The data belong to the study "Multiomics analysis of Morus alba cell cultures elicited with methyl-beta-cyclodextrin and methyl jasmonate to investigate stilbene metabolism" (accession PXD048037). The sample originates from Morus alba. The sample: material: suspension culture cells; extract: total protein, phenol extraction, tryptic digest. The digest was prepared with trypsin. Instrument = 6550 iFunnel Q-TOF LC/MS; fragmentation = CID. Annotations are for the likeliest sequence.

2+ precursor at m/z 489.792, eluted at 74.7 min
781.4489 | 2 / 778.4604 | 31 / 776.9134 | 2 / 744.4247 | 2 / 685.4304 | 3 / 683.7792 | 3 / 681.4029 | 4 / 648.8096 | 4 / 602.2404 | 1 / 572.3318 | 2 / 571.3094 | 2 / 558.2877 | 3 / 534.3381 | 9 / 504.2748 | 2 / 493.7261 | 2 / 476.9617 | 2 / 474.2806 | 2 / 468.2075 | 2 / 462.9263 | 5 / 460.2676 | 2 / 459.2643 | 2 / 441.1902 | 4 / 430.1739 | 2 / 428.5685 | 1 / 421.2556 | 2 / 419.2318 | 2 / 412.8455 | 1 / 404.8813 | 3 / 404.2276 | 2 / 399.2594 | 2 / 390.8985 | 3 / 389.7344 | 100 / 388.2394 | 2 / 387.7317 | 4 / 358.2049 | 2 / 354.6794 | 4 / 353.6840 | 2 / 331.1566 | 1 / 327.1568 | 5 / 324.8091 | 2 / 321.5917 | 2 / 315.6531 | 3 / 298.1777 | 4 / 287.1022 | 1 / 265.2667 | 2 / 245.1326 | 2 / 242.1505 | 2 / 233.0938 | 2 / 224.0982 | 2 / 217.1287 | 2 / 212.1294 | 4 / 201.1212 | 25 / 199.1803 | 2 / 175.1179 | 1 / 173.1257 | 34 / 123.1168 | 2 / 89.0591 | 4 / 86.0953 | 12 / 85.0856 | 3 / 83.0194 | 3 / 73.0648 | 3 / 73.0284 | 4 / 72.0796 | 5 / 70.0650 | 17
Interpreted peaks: 389.7344 is y6 2+ | 173.1257 is a2 | 778.4604 is y6 | 201.1212 is b2 | 70.0650 is immonium P | 86.0953 is immonium L/I | 534.3381 is y4 | 72.0796 is immonium V | 681.4029 is y5 | 298.1777 is b3 | 421.2556 is y3 | 404.2276 is y3-NH3 | 175.1179 is y1
Possible sequences:
1) TVPFLFVR (0.98)
Modified residues: none | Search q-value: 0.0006 | Protein: Sm domain-containing protein (L484_016776, W9S4C7) | Residues: 77-84 | Precursor neutral mass: 977.569 Da | Stretches of unproven order: T1-V2, F6-V7